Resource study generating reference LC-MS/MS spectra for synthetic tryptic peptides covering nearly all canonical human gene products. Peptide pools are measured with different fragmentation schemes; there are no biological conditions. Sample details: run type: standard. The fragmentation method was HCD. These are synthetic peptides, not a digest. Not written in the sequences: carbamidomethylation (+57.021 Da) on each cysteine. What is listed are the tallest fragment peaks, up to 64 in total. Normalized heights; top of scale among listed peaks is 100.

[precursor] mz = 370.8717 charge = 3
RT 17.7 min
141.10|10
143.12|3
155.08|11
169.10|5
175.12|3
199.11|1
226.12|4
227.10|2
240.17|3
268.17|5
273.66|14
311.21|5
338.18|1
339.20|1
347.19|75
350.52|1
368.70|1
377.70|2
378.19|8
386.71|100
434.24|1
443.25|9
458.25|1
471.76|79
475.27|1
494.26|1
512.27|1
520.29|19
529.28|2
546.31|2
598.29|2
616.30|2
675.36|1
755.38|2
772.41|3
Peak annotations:
a(2)	141.10
int PG	155.08
b(2)	169.10
y(1)	175.12
int PE-CO	199.11
b(3)	226.12
int PE	227.10
int PGI	268.17
y(5)++	273.66
a(4)	311.21
y(6)++	338.18
b(4)	339.20
y(10)+++	347.19
y(7)-H2O++	377.70
y(7)-NH3++	378.19
y(7)++	386.71
y(8)-H2O++	434.24
y(8)++	443.25
y(4)-NH3	458.25
y(9)++	471.76
y(4)	475.27
int PGIPE	494.26
y(10)++	520.29
y(5)-NH3	529.28
y(5)	546.31
int PEAGSR	598.29
y(6)	675.36
y(7)-NH3	755.38
y(7)	772.41
Sequence: APGIPEAGSRR
Reliability: 0.99
Modifications: none
Precursor error: -0.8 ppm
Share of listed intensity explained: 97%
Neutral mass: 1109.593 Da